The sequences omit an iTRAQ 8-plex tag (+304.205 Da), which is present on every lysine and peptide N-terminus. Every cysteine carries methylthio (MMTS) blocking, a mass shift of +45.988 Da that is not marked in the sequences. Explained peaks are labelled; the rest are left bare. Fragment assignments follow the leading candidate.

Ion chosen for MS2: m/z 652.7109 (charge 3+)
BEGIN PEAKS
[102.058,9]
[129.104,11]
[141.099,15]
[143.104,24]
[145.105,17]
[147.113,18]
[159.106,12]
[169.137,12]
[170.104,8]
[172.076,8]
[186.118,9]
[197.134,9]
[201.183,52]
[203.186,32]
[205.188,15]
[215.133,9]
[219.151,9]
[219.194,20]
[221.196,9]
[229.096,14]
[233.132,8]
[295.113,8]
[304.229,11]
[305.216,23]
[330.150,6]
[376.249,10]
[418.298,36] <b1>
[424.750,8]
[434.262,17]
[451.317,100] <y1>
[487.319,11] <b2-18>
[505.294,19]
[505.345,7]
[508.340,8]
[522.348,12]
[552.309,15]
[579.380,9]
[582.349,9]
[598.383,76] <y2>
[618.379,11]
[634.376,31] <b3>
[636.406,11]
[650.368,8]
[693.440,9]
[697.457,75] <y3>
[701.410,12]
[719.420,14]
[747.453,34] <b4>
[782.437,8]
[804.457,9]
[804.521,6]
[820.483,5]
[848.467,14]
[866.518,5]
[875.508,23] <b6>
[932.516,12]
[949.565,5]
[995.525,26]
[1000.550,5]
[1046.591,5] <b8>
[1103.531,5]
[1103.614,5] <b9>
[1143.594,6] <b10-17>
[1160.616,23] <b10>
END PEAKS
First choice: ISELGAGNGGVVFK
Assignment confidence: 0.90
Modified residues: only the fixed ones; Molecular formula: C74[13C]14H146N22[15N]2O25; Precursor mass error: -9.8 ppm; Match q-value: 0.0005; Protein: Dual specificity mitogen-activated protein kinase kinase 1 (MAP2K1, Q02750); Observed mass: 1955.111 Da

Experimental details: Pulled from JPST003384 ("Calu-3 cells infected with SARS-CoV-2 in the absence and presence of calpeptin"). The biological material was derived from Homo sapiens. Protease used: trypsin. Acquired on TripleTOF 5600.